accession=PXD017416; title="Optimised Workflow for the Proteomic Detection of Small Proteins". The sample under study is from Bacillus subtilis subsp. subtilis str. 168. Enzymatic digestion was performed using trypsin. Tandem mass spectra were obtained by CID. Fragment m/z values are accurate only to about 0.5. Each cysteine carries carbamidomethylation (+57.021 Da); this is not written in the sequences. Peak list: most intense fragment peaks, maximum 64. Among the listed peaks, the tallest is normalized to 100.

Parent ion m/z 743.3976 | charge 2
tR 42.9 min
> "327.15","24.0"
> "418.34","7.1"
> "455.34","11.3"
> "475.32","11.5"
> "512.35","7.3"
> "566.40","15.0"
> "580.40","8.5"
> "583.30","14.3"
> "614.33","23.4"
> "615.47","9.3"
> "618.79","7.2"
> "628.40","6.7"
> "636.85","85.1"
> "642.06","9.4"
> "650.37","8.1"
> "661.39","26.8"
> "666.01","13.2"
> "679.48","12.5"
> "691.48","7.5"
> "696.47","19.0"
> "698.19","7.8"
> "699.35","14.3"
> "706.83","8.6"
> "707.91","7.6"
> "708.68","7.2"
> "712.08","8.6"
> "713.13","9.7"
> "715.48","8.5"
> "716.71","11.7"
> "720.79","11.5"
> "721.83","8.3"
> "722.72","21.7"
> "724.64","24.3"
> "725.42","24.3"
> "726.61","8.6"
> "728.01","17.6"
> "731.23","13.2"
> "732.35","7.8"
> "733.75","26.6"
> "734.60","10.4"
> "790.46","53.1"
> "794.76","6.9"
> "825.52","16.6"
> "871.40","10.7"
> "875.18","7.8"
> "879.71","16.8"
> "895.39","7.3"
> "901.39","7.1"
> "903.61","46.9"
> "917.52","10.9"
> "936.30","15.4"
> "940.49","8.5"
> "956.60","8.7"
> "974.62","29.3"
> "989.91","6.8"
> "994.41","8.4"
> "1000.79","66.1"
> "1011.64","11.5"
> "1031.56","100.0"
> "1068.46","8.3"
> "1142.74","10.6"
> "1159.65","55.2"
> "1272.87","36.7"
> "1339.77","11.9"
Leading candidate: NVIQGALEDAGSALK
Certainty: 0.99
PTMs: none; Theoretical neutral mass: 1484.7835 Da; Precursor error: -1.9 ppm; Cleavages seen: 11 of 14; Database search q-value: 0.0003; From protein: Small, acid-soluble spore protein J (sspJ, Q7WY58); Protein positions: 17-31; Protein's organism: Bacillus subtilis
Peak labels: 1031.56 -> y11, 636.85 -> y13++, 1159.65 -> y12, 790.46 -> y8, 903.61 -> y9, 1272.87 -> y13, 974.62 -> y10, 661.39 -> y7, 327.15 -> b3, 696.47 -> b7, 825.52 -> b8, 566.40 -> b6-NH3, 583.30 -> b6, 679.48 -> b7-NH3, 1339.77 -> b14, 1011.64 -> b10, 475.32 -> y5, 455.34 -> b4, 956.60 -> y10-H2O, 580.40 -> y12++, 940.49 -> b9, 1068.46 -> b11, 512.35 -> b5, 418.34 -> y4